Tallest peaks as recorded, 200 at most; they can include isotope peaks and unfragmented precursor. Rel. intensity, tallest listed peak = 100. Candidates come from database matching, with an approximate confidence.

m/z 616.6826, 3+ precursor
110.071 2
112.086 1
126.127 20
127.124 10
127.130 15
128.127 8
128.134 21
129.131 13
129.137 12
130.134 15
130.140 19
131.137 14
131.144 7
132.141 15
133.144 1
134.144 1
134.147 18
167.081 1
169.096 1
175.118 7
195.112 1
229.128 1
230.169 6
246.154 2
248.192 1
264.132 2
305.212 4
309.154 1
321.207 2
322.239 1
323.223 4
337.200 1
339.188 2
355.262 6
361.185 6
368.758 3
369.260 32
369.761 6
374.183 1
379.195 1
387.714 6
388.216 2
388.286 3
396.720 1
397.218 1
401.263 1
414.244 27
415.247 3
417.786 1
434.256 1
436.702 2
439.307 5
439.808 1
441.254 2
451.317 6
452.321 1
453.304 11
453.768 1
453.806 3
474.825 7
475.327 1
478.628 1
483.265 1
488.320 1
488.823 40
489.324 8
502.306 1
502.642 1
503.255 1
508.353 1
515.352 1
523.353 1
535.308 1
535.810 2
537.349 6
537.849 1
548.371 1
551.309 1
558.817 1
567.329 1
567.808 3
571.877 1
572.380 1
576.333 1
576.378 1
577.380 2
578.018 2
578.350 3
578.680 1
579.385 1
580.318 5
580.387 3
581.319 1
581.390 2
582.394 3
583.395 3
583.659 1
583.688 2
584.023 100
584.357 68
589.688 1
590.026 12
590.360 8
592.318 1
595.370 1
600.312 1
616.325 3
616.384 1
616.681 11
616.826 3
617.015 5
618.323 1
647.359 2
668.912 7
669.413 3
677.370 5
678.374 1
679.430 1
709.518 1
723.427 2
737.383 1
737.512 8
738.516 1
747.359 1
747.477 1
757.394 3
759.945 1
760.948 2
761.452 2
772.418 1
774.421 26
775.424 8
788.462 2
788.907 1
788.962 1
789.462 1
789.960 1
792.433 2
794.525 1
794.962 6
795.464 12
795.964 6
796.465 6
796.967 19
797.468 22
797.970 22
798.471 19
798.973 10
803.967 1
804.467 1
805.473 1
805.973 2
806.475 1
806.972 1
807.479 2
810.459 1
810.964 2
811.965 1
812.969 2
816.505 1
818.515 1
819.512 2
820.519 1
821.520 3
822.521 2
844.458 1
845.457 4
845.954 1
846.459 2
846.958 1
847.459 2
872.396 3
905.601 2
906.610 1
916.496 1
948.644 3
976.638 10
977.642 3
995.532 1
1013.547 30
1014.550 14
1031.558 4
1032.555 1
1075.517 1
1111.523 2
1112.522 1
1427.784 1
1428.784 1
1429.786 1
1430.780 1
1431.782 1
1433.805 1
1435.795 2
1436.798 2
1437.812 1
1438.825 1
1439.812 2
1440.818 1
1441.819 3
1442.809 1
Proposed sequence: (+304.21)-K(+304.21)PAAPPPS(+79.97)PAAR (prob. 0.98)
PTMs: a TMTpro tag on the N-terminus, a TMTpro tag on K1 and phosphorylation on S8 | Mass error: -3.0 ppm | Neutral mass: 1847.026 Da | Order not shown by the fragments: P6-S8, P9-A10
Peak identities: 112.086 (immonium R-NH3); 126.127 (reporter ion); 127.124 (reporter ion); 127.130 (reporter ion); 128.127 (reporter ion); 128.134 (reporter ion); 129.131 (reporter ion); 129.137 (reporter ion); 130.134 (reporter ion); 130.140 (reporter ion); 131.137 (reporter ion); 131.144 (reporter ion); 132.141 (reporter ion); 133.144 (reporter ion); 134.144 (reporter ion); 134.147 (reporter ion); 169.096 (int(PA)); 175.118 (y1); 195.112 (int(PP)); 229.128 (y2-NH3); 246.154 (y2); 305.212 (cleaved tag); 339.188 (y7-H3PO4++); 369.260 (b1++); 369.761 (b1++ iso1); 387.714 (y8-H3PO4++); 388.216 (y8-H3PO4++ iso1); 397.218 (y4-NH3); 414.244 (y4); 415.247 (y4 iso1); 417.786 (b2++); 436.702 (y8++); 453.304 (b3++); 453.806 (b3++ iso1); 483.265 (y5-H3PO4); 488.823 (b4++); 489.324 (b4++ iso1); 537.349 (b5++); 537.849 (b5++ iso1); 580.318 (y6-H3PO4); 581.319 (y6-H3PO4 iso1); 584.023 (prec-H3PO4+++); 584.357 (prec-H3PO4+++ iso1); 616.681 (prec+++); 617.015 (prec+++ iso1); 668.912 (b8-H3PO4++); 669.413 (b8-H3PO4++ iso1); 677.370 (y7-H3PO4); 678.374 (y7-H3PO4 iso1); 709.518 (a1); 737.512 (b1); 738.516 (b1 iso1); 774.421 (y8-H3PO4); 775.424 (y8-H3PO4 iso1); 845.457 (y9-H3PO4); 846.459 (y9-H3PO4 iso1); 847.459 (y9-H3PO4 iso2); 872.396 (y8); 905.601 (b3); 906.610 (b3 iso1); 916.496 (y10-H3PO4); 948.644 (a4); 976.638 (b4); 977.642 (b4 iso1); 1013.547 (y11-H3PO4); 1014.550 (y11-H3PO4 iso1); 1111.523 (y11); 1112.522 (y11 iso1)

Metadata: Conditions of this sample: fraction: 5. Peptides were generated by digestion with trypsin. Spectra were acquired by HCD fragmentation.